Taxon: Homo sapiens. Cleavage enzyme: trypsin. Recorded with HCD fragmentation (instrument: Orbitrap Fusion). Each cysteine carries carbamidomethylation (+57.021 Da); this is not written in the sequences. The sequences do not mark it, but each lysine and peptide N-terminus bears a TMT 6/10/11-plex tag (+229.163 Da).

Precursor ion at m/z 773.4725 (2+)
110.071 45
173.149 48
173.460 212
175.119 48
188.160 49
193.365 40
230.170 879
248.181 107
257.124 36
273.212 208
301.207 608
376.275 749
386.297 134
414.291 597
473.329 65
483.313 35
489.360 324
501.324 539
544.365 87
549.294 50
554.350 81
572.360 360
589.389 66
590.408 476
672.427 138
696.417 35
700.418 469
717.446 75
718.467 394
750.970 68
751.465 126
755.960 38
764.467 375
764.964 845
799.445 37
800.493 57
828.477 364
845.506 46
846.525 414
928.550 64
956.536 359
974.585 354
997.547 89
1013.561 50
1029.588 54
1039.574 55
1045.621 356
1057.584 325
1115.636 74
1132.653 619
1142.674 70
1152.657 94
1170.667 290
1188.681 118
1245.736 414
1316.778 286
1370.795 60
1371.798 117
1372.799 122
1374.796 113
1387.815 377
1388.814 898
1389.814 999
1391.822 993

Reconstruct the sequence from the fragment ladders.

Precursor m/z = 773.4725, charge = 2+, neutral mass = 1544.930 Da.

y ladder, read from the C-terminal end, beginning with water plus a proton (19.018):
y1 376.275: +357.257 = K(+229.16)
y2 489.360: +113.085 = L/I
y3 590.408: +101.048 = T
y4 718.467: +128.059 = Q
y5 846.525: +128.058 = Q
y6 974.585: +128.060 = Q
y7 1045.621: +71.036 = A
y8 1132.653: +87.032 = S
y9 1245.736: +113.083 = L/I
From the final y ion to the whole peptide (MH+): 300.20 = A with the terminal +229.16

We read the b series from the N-terminus, starting from a proton (1.007):
b1 301.207: +300.200 = A with the terminal +229.16
b2 414.291: +113.084 = L/I
b3 501.324: +87.033 = S
b4 572.360: +71.036 = A
b5 700.418: +128.058 = Q
b6 828.477: +128.059 = Q
b7 956.536: +128.059 = Q
b8 1057.584: +101.048 = T
b9 1170.667: +113.083 = L/I
Mass difference, last b ion to MH+ minus H2O: 357.26 = K(+229.16)

With a calculated mass of 1544.929 Da, ALSAQQQTLK is the matched peptide. The ladders do not distinguish L from I.

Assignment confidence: 99%
Annotated peaks:
  230.170 whole tag
  257.124 int QQ
  273.212 a(1)
  301.207 b(1)
  376.275 y(1)
  386.297 a(2)
  414.291 b(2)
  473.329 a(3)
  483.313 b(3)-H2O
  489.360 y(2)
  501.324 b(3)
  544.365 a(4)
  554.350 b(4)-H2O
  572.360 b(4)
  590.408 y(3)
  672.427 a(5)
  700.418 b(5)
  718.467 y(4)
  764.467 prec-H2O++
  764.964 prec-NH3++
  828.477 b(6)
  846.525 y(5)
  956.536 b(7)
  974.585 y(6)
  1029.588 a(8)
  1039.574 b(8)-H2O
  1045.621 y(7)
  1057.584 b(8)
  1132.653 y(8)
  1142.674 a(9)
  1152.657 b(9)-H2O
  1170.667 b(9)
  1245.736 y(9)